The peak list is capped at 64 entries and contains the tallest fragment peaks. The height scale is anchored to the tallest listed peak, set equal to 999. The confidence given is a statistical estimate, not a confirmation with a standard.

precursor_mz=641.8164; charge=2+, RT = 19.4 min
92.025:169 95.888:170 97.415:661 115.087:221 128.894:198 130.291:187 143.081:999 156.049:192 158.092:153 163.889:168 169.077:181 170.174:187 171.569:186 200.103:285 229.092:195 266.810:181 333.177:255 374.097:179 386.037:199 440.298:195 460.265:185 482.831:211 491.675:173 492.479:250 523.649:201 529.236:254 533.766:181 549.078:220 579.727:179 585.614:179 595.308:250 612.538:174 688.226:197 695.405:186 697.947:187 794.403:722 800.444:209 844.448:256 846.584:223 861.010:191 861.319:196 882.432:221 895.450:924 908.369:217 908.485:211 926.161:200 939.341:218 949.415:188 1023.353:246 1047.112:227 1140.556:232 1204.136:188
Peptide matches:
  AAGSTTAQYVGEK: secure
Molecular formula: C54H87N15O21
Precursor mass error: -1.4 ppm
Backbone bonds with an ion: 6 of 12
Organism: Glycine max
Observed mass: 1281.618 Da
Marked peaks: a2 115.087 | b2 143.081 | b3 200.103 | y3 333.177 | y5 595.308 | y7 794.403 | y8 895.450 | y11 1140.556

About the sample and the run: The analysed material came from Glycine max. Cleaved with trypsin. Note that the data were acquired on Q Exactive with HCD fragmentation.